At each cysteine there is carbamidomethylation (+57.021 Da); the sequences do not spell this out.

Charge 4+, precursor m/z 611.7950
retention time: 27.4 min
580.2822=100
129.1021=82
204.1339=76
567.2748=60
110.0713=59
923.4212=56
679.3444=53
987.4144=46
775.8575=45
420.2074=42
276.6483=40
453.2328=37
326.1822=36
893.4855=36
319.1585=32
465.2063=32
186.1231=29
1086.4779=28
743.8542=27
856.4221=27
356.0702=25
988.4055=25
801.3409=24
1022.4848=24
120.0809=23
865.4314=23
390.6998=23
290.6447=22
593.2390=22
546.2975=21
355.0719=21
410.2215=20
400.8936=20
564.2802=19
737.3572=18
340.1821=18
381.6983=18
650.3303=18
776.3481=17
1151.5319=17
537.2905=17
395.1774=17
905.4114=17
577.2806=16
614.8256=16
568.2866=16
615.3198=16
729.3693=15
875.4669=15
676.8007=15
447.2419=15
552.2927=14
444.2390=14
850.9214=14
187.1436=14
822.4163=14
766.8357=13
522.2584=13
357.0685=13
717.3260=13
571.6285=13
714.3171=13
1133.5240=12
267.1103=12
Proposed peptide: GKEQHVTLPTHEVGESM(ox)FTDGK at M+1
How sure: 0.99
Alternatives: none in contention
Formula: C104H163N29O37S
Monoisotopic mass: 2442.1485 Da
Matched intensity: 69%
Bond coverage: 15 of 21
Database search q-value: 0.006
Observed mass: 2443.151 Da (M+1 peak)
Order not shown by the fragments: G1-K2, E3-H5, P9-T10, G14-E15, G21-K22
Peak identities: b5 at 580.28 | y1-H2O at 129.10 | y2 at 204.13 | y5 at 567.27 | imm(H) at 110.07 | y17-H2O++ at 923.42 | b6 at 679.34 | y9 at 987.41 | y14++ at 775.86 | y4 at 420.21 | b12+++ at 453.23 | b8 at 893.49 | y3 at 319.16 | internal PTHE at 465.21 | b2 at 186.12 | y10 at 1086.48 | b16-H2O++ at 856.42 | y7 at 801.34 | imm(F) at 120.08 | b16++ at 865.43 | b7++ at 390.70 | b5++ at 290.64 | b10++ at 546.30 | b11+++ at 410.22 | internal PTHEV at 564.28 | b6++ at 340.18 | b7-H2O++ at 381.70 | b10-H2O++ at 537.29 | b16+++ at 577.28 | b11++ at 614.83 | b8-H2O at 875.47 | y12++ at 676.80 | b8++ at 447.24 | y14-H2O++ at 766.84 | y6 at 714.32 | internal HE at 267.11

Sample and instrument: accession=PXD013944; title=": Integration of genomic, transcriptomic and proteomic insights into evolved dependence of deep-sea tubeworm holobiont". Experimental condition: organism: Paraescarpia echinospica with endosymbiont; material: trophosome; setting: deep-sea cold seep. Peptides were generated by digestion with trypsin. Analysis was carried out on LTQ Orbitrap.